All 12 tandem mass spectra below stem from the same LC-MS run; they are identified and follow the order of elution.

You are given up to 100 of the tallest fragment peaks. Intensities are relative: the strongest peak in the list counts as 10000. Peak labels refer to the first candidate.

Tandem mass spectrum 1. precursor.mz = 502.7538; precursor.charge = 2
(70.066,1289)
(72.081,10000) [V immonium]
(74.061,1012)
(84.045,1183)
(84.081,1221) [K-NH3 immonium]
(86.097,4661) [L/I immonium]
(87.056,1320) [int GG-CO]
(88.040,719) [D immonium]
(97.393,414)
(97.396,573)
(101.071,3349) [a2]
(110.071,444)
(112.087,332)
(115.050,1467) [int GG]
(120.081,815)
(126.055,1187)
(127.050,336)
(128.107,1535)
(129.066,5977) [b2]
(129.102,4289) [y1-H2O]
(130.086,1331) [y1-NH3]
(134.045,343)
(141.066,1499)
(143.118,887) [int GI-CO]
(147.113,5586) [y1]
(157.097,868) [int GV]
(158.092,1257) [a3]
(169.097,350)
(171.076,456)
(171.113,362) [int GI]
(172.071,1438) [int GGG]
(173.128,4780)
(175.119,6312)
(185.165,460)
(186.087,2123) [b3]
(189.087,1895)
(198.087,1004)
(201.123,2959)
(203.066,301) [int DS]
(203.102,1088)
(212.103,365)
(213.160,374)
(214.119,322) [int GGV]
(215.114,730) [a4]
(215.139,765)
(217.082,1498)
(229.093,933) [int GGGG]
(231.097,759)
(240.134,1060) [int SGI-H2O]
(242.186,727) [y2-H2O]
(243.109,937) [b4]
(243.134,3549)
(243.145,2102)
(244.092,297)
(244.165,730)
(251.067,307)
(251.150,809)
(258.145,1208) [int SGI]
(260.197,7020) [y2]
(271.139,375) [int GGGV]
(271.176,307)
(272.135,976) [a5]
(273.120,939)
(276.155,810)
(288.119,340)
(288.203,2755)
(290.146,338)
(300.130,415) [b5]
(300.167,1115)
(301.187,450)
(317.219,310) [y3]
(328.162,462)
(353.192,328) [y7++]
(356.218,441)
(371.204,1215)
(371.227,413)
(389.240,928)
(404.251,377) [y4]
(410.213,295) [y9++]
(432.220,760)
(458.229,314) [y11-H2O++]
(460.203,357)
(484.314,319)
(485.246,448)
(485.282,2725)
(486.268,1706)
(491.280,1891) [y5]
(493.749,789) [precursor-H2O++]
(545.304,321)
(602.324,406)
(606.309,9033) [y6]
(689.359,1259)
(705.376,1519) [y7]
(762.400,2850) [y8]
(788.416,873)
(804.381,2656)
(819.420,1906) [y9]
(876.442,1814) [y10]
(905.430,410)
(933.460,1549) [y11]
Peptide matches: {"AGGGGVDSSGIK": "99%"}

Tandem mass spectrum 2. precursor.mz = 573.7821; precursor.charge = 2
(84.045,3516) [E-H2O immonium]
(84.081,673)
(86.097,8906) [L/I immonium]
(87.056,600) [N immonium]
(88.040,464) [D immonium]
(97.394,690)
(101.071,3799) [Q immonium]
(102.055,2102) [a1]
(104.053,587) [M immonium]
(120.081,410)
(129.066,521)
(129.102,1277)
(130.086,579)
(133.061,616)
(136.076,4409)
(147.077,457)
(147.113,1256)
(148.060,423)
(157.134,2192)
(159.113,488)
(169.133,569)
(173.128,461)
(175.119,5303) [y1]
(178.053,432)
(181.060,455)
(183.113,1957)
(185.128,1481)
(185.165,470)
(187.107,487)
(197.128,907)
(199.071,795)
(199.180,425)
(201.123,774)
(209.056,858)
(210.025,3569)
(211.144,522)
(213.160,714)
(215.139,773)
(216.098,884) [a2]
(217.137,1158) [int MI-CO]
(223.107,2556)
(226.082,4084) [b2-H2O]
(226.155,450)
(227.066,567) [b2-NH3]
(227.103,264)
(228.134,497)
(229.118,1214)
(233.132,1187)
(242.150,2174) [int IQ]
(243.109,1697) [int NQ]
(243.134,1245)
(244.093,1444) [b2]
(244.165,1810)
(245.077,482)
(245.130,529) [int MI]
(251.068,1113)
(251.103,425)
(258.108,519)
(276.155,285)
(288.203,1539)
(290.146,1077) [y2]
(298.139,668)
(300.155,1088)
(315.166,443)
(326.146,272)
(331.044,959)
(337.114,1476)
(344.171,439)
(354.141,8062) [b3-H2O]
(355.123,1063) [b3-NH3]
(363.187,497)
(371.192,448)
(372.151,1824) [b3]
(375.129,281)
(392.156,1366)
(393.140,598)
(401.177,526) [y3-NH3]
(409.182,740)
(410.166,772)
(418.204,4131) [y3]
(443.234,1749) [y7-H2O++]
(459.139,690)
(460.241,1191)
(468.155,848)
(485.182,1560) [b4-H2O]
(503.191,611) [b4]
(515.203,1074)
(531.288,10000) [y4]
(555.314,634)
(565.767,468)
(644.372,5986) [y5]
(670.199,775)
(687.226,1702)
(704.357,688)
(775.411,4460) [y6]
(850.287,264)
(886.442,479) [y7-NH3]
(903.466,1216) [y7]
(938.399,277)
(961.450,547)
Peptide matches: {"ENQMIIQDR": "99%"}

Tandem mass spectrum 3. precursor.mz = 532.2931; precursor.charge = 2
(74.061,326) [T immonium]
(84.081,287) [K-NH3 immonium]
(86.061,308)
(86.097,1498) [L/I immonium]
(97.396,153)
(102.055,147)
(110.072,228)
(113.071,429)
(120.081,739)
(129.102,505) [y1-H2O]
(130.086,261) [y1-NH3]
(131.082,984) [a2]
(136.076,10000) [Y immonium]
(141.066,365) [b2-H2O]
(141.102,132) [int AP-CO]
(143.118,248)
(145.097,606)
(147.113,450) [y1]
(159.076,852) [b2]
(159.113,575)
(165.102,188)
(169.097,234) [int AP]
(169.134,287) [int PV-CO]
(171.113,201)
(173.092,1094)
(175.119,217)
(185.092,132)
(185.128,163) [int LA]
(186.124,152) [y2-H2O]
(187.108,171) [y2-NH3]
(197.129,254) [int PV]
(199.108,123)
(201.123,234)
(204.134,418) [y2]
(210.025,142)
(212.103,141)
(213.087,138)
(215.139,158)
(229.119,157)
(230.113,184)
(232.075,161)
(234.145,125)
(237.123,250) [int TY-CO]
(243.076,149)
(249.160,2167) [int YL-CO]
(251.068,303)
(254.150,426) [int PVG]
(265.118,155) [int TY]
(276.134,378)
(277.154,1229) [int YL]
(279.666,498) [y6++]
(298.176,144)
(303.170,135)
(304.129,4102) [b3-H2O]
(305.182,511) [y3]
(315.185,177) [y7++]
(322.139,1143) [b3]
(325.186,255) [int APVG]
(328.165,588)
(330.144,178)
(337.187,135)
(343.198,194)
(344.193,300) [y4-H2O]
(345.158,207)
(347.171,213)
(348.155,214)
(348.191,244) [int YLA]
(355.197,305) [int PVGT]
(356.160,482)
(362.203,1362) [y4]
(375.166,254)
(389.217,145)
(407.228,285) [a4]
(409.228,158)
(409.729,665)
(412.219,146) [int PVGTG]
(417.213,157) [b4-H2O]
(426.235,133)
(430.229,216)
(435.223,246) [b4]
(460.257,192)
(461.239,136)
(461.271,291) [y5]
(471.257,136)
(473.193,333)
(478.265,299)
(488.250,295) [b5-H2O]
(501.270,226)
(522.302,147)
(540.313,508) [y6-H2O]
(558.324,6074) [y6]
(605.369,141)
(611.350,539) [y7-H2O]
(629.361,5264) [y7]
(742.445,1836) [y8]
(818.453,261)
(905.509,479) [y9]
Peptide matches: {"GTYLAPVGTGK": "99%"}

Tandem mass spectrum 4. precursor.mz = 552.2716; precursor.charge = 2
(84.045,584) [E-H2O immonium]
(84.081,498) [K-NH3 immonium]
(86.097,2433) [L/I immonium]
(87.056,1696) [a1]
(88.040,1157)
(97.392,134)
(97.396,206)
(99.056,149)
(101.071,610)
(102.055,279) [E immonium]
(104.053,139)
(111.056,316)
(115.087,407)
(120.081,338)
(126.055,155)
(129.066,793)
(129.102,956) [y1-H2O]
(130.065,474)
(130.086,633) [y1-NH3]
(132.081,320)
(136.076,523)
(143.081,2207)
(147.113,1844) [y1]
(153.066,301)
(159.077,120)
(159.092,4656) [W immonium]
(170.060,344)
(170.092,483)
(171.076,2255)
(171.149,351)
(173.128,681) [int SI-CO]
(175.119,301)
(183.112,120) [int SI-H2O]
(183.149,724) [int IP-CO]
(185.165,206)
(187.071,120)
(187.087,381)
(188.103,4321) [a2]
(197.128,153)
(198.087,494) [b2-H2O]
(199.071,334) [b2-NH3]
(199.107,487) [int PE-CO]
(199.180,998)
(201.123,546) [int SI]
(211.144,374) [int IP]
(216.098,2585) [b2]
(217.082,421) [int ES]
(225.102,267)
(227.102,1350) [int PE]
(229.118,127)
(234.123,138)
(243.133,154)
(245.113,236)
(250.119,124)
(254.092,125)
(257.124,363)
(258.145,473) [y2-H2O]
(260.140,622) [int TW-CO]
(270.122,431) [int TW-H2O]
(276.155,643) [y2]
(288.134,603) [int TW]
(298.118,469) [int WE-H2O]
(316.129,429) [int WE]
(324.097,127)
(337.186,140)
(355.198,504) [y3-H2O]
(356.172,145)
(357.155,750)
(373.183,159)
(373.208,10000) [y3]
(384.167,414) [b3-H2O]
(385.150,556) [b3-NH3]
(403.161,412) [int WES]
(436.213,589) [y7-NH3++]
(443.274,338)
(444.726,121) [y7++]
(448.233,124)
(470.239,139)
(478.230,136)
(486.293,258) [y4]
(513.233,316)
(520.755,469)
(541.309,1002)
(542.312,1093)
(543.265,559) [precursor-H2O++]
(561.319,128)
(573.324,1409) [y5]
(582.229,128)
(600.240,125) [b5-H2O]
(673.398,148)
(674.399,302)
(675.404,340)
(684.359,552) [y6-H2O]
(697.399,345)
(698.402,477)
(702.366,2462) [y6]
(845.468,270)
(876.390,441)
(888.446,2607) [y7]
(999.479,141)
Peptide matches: {"NTWESIPEK": "99%"}

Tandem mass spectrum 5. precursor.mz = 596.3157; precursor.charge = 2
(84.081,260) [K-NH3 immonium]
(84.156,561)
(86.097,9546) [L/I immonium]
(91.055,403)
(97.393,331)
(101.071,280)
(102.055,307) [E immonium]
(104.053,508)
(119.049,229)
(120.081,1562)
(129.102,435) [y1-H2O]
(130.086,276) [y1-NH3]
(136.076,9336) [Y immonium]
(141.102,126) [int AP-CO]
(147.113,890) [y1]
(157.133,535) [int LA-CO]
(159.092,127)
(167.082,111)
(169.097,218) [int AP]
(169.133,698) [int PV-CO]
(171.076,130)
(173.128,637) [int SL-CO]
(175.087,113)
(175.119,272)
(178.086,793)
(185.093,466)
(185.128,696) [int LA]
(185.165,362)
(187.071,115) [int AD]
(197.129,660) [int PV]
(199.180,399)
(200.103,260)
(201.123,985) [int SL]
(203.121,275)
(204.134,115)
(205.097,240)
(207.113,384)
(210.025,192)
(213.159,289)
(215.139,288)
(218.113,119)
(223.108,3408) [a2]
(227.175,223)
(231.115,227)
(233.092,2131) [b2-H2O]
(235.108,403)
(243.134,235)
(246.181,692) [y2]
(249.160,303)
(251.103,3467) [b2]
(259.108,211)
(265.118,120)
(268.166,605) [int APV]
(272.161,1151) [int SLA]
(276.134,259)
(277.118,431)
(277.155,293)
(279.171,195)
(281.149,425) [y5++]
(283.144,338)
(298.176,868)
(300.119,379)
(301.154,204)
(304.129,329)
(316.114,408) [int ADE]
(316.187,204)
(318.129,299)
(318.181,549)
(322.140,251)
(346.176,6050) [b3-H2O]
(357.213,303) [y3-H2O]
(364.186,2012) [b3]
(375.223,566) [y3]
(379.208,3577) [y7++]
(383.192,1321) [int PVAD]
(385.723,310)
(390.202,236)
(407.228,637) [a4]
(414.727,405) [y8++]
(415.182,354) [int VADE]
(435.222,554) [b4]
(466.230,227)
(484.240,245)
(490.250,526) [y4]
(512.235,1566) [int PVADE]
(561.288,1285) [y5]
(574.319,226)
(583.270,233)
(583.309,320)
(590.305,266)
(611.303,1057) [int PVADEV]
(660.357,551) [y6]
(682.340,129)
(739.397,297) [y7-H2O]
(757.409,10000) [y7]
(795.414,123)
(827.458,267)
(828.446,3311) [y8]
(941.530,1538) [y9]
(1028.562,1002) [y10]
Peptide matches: {"YSLAPVADEVK": "99%"}

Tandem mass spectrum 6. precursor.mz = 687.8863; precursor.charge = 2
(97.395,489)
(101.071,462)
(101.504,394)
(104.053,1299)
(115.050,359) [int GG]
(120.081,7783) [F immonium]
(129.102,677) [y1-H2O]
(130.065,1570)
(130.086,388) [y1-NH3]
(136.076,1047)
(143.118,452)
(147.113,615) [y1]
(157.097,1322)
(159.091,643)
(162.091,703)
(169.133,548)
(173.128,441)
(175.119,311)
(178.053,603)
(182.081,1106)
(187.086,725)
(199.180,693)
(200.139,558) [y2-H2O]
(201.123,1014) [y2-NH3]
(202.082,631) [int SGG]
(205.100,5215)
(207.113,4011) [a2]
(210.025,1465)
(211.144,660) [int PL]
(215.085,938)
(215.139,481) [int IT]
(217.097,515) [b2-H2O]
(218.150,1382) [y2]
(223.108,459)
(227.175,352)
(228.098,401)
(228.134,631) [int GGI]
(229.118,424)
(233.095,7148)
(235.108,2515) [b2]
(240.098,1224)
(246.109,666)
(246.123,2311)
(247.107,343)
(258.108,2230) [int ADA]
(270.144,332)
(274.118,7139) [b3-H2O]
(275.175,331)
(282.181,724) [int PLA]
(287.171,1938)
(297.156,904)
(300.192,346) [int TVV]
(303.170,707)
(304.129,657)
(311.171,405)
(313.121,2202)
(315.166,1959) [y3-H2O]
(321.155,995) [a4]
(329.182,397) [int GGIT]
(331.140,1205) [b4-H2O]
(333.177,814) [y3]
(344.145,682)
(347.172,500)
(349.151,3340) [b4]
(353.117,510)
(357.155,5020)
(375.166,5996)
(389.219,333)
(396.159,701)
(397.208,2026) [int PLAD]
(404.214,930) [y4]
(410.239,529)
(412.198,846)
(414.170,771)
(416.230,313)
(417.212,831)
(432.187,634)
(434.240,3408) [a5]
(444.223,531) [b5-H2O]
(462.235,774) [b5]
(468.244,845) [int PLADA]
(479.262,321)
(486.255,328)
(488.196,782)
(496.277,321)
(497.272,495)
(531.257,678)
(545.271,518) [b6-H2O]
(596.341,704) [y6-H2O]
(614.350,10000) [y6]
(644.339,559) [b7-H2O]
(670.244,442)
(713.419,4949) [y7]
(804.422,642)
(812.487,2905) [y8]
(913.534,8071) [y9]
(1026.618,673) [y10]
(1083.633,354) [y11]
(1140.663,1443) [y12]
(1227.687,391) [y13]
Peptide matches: {"FSGGITVVPLADAK": "99%"}

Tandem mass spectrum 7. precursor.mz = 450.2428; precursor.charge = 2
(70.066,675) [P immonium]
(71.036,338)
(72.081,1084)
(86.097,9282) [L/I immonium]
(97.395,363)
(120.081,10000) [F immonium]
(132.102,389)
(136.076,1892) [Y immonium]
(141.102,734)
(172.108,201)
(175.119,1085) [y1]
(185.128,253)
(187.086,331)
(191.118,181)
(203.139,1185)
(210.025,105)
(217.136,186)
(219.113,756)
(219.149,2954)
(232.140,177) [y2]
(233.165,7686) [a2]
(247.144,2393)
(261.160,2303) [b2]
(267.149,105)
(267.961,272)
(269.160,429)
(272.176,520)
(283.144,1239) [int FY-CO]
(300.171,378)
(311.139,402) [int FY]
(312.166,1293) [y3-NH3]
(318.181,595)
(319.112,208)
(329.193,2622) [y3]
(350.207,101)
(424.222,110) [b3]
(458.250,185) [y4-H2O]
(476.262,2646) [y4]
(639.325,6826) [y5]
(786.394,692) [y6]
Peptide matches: {"LFYFPGR": "99%"}

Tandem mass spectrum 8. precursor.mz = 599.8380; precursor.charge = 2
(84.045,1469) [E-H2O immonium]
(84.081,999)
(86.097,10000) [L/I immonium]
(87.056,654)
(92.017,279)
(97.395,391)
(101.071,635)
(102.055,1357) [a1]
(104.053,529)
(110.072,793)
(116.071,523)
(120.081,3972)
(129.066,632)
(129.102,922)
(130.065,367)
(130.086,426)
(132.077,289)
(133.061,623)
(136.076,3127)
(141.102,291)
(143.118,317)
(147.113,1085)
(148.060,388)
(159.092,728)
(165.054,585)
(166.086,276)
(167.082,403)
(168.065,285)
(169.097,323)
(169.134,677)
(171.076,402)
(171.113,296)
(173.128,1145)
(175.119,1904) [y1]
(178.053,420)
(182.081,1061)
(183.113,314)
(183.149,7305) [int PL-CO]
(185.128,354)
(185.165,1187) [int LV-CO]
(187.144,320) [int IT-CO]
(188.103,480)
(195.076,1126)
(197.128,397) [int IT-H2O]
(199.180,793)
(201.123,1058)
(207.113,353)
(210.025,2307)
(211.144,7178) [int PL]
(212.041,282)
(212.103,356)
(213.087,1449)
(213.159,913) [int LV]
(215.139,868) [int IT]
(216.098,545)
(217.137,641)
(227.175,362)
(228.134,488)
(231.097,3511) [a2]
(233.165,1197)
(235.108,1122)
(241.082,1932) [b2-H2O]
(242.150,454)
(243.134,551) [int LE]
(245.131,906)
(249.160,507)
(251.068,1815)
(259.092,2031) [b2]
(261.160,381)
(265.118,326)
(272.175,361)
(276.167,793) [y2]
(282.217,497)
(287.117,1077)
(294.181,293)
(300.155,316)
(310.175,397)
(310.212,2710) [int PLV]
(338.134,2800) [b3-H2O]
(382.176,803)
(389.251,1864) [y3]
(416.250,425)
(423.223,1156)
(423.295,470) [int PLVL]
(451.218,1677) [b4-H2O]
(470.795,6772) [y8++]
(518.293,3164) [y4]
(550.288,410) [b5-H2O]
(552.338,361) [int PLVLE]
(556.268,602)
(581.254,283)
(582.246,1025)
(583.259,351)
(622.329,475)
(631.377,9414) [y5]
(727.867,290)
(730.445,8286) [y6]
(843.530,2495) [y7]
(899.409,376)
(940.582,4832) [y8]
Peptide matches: {"EEPLVLEITR": "99%"}

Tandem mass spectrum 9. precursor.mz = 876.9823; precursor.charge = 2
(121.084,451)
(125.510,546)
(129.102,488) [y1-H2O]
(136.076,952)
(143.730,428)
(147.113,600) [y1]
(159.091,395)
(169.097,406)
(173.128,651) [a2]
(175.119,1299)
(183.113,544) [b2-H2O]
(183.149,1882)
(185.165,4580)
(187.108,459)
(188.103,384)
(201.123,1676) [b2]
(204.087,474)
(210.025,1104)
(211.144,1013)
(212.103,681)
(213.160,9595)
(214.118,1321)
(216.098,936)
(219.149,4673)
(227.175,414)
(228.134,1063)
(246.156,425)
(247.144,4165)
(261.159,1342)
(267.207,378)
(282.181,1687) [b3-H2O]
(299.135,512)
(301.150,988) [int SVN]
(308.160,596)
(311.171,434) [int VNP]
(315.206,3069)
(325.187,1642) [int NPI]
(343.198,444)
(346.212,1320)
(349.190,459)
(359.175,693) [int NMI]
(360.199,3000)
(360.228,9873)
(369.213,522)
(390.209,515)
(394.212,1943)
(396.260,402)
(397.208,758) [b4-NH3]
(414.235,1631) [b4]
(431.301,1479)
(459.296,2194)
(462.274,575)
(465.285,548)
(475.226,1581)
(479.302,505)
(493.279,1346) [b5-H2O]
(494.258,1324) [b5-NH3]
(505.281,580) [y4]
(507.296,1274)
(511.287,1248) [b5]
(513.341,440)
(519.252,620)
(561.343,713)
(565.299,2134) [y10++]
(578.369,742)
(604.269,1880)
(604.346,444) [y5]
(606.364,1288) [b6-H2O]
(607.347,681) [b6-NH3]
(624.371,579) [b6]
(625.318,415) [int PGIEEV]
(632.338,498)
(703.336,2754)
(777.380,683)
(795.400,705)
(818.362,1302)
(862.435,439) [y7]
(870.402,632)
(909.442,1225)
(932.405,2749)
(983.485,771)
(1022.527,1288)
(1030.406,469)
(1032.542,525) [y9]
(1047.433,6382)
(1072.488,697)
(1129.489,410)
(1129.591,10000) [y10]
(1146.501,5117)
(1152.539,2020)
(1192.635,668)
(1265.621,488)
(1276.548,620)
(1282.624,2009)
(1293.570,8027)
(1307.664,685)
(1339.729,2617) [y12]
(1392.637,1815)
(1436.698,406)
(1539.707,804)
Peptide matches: {"LSVNPIPGIEEVNMIK": "99%"}
Probably mixed in: VLFVFVDNDVEDNAR, 2+, precursor 876.43. Ions: y1 175.12, b2 213.16, y2 246.16, y3 360.20, b3 360.23, b4 459.30, y4 475.23, y5 604.27, y6 703.34, y7 818.36, y8 932.41, y9 1047.43, y10 1146.50, y11 1293.57, y12 1392.64, y13 1539.71

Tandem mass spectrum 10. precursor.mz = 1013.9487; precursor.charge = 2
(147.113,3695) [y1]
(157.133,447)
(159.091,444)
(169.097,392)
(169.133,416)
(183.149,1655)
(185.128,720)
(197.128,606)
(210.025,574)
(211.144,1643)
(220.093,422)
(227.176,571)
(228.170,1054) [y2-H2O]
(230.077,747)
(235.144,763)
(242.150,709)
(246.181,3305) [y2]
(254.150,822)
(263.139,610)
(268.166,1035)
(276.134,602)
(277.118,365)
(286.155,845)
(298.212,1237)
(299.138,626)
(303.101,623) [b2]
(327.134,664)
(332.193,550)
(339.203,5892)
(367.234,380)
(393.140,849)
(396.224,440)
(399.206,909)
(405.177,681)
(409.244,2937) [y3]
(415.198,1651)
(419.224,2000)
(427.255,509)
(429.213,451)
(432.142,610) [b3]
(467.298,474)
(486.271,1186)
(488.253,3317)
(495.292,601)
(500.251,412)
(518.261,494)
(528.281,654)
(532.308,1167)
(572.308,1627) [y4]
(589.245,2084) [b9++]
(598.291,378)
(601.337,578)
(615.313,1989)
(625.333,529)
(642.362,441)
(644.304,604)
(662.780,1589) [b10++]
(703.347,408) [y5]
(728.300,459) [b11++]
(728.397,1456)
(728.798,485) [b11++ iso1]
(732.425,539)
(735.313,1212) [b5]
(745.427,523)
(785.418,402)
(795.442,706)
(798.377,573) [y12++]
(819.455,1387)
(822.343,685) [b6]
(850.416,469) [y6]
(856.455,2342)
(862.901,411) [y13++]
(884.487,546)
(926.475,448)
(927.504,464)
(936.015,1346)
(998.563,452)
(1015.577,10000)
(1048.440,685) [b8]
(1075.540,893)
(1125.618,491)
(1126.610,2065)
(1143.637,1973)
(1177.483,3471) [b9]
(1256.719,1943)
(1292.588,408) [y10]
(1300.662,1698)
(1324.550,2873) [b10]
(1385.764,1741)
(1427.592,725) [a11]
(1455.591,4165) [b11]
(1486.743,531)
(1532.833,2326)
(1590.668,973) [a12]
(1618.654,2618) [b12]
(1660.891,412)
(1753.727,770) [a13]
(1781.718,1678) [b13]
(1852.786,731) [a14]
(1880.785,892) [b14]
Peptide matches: {"(ac)-MEEFRSPEEFMYYVK": "99%"}

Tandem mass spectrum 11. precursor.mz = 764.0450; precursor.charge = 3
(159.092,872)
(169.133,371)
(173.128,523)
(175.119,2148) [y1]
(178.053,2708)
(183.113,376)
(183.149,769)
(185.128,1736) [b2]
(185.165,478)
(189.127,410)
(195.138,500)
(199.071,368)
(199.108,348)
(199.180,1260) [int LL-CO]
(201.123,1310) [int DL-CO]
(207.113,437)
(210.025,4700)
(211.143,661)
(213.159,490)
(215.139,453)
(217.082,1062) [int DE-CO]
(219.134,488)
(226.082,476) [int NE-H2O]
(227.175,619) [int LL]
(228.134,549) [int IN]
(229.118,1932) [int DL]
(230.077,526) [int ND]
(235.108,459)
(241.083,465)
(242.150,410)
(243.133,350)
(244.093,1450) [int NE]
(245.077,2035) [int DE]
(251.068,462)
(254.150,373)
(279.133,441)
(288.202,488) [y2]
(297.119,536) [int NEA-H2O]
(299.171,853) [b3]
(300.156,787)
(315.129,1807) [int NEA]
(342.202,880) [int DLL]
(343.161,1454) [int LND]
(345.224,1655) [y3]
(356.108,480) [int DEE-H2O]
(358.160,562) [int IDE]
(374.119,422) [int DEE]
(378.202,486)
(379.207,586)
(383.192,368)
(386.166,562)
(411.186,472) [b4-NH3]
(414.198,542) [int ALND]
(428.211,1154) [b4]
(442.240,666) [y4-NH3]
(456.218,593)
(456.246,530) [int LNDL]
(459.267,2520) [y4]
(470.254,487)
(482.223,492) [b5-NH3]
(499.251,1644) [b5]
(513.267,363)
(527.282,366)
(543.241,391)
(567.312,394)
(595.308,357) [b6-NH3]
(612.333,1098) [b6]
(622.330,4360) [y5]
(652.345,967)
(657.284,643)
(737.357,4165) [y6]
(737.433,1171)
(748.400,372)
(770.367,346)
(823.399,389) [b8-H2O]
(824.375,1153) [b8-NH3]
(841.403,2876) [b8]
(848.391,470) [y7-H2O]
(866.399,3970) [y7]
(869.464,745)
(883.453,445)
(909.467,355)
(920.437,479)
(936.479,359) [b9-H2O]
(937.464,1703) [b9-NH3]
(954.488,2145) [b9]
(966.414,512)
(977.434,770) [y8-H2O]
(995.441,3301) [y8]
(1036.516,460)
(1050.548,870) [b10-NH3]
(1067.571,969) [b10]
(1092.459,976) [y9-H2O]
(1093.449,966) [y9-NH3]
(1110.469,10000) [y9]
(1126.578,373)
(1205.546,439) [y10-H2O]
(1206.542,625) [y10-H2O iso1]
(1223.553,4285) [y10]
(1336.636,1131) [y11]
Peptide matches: {"AINEALNDLLIDEEDYNGLR": "99%"}

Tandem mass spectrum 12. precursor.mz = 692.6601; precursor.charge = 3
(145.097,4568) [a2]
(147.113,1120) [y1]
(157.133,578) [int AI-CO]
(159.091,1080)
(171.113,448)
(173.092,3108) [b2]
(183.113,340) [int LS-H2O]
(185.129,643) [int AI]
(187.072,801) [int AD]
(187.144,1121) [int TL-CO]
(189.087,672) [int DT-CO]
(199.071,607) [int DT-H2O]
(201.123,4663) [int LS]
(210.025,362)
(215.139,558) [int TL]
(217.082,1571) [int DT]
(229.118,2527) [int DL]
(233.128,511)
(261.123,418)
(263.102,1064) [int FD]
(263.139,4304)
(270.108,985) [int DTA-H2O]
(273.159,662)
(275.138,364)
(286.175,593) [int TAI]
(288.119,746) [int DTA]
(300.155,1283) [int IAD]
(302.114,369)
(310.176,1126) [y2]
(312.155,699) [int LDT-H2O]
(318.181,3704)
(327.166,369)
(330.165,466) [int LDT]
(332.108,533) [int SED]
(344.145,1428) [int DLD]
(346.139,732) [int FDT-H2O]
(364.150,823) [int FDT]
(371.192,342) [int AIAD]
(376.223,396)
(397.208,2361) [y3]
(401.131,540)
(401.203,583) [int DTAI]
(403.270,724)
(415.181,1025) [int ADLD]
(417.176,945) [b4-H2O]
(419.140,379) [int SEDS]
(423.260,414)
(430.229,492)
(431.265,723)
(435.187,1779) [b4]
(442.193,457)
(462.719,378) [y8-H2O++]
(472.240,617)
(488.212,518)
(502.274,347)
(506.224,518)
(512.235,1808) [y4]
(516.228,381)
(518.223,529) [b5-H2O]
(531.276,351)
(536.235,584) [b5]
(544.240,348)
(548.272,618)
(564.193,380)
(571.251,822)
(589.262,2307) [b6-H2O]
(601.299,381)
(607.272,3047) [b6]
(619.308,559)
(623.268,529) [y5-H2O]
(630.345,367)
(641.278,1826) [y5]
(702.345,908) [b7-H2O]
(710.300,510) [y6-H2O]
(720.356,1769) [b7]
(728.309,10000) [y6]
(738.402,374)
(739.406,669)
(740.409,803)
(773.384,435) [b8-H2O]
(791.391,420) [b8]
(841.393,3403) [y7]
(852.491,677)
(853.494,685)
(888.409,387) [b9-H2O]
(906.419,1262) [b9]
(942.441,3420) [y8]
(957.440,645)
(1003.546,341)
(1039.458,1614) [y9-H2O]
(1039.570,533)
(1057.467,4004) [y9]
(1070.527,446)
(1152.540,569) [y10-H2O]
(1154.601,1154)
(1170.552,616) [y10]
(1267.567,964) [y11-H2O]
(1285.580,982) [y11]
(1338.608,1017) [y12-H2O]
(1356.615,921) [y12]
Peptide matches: {"TAFDTAIADLDTLSEDSYK": "98%"}

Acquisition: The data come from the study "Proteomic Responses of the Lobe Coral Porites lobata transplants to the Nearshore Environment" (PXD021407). The sample was prepared from Porites lobata. Reciprocal transplant experiment with lobe coral colonies from a polluted nearshore site and a less polluted offshore site, testing whether the populations are locally adapted. Fragments of three colonies per population were back- or cross-transplanted for 30 days (4 origin-by-site treatments) and the coral host proteome was compared. Experimental condition: material: coral fragment; extract: host S9 post-mitochondrial protein fraction, tryptic digest. The protease used was trypsin. The instrument in this experiment was Q Exactive; ions were fragmented by HCD.